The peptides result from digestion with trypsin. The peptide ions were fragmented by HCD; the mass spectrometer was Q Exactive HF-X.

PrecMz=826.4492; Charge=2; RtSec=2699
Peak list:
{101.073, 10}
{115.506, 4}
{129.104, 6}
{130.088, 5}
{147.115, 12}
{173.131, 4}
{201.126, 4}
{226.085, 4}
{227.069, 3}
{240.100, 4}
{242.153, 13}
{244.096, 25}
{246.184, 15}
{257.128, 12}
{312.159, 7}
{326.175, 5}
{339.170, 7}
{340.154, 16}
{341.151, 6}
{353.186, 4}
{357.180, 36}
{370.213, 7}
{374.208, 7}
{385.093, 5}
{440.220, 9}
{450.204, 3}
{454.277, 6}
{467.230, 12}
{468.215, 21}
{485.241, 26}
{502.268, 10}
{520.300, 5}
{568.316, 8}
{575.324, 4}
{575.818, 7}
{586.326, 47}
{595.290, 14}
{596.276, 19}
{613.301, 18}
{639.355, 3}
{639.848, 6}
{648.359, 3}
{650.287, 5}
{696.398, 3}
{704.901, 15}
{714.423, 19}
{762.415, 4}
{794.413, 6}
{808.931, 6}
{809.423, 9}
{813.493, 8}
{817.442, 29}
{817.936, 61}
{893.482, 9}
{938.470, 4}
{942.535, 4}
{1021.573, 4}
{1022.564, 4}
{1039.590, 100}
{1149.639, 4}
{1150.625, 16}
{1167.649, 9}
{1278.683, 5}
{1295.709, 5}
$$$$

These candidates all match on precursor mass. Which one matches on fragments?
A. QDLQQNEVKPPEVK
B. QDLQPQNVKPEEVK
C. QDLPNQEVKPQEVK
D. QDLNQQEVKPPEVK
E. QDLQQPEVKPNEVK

QDLQQPEVKPNEVK, labeled E.

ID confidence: 99%
Peak labels: 1039.590 = y9; 817.936 = parent-NH3++; 586.326 = y5; 357.180 = b3; 817.442 = parent-H2O++; 485.241 = b4; 244.096 = b2; 468.215 = b4-NH3; 596.276 = b5-NH3; 714.423 = y6; 613.301 = b5; 340.154 = b3-NH3; 1150.625 = y10-NH3; 246.184 = y2; 704.901 = y12++; 595.290 = b5-H2O; 242.153 = internal LQ; 257.128 = internal QQ; 147.115 = y1; 467.230 = b4-H2O; 101.073 = a1; 1167.649 = y10; 440.220 = internal PNEV; 813.493 = y7; 568.316 = y5-H2O; 339.170 = b3-H2O; 575.818 = y10-NH3++; 370.213 = internal LQQ; 129.104 = y1-H2O; 341.151 = internal PNE; 639.848 = y11-NH3++; 520.300 = y9++; 1295.709 = y11; 326.175 = internal PEV; 130.088 = y1-NH3; 1278.683 = y11-NH3; 762.415 = y13++; 226.085 = b2-H2O; 575.324 = y10-H2O++; 1021.573 = y9-H2O; 1022.564 = y9-NH3; 1149.639 = y10-H2O; 938.470 = b8; 942.535 = y8; 648.359 = y11++; 227.069 = b2-NH3; 639.355 = y11-H2O++